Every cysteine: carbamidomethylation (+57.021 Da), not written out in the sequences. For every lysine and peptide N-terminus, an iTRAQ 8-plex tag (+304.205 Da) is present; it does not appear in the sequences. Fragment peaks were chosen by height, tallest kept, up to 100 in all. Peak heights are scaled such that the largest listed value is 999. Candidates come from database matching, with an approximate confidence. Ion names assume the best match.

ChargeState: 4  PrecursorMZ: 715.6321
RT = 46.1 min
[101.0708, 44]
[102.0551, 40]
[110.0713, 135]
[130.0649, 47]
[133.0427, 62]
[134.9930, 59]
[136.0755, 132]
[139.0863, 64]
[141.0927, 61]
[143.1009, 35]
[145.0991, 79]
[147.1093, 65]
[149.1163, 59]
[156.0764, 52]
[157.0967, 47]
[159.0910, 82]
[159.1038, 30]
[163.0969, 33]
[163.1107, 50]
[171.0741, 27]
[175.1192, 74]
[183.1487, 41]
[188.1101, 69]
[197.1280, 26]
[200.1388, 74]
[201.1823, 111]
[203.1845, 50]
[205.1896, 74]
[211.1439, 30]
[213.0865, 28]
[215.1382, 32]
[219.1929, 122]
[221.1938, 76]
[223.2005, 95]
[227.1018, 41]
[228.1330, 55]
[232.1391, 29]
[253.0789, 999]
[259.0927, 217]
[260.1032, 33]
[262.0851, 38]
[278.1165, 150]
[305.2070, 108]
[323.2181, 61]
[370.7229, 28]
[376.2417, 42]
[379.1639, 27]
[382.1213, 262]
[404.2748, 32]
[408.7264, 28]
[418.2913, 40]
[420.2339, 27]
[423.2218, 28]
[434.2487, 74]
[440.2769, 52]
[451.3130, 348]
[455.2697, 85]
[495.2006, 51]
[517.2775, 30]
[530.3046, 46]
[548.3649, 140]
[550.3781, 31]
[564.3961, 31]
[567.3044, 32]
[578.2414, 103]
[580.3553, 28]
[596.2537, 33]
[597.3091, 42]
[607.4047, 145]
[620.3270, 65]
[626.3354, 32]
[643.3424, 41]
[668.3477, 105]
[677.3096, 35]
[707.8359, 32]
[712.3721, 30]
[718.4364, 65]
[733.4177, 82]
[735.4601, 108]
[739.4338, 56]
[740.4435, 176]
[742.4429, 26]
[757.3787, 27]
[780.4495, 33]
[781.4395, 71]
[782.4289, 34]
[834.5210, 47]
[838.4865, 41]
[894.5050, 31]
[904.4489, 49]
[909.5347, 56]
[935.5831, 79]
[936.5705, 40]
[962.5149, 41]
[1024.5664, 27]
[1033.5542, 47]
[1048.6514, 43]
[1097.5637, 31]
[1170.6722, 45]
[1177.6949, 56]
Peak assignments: 101.0708 imm(Q), 102.0551 imm(E), 136.0755 imm(Y), 175.1192 y1, 232.1391 y2, 370.7229 y7(2+), 440.2769 a1, 455.2697 y4-H2O, 530.3046 y5, 597.3091 b2, 668.3477 b3, 740.4435 y7, 781.4395 b4, 1097.5637 y10
Peptide: YEAILQNEDVIAVNQDPLGIQGR
Confidence: probable
Calculated monoisotopic mass: 2858.5081 Da
Bonds covered: 8 of 22
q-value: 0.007
From protein: Alpha-galactosidase (C7M84_008819, A0A3R7M4M2)
Taxon: Penaeus vannamei
Measured neutral mass: 2858.499 Da

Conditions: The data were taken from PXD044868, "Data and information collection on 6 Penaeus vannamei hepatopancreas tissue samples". Source species: Penaeus vannamei. Experimental condition: material: hepatopancreas; treatment: white spot syndrome virus infection; time: 12 h post infection. Digestion: trypsin. Instrument for these spectra: Q Exactive HF.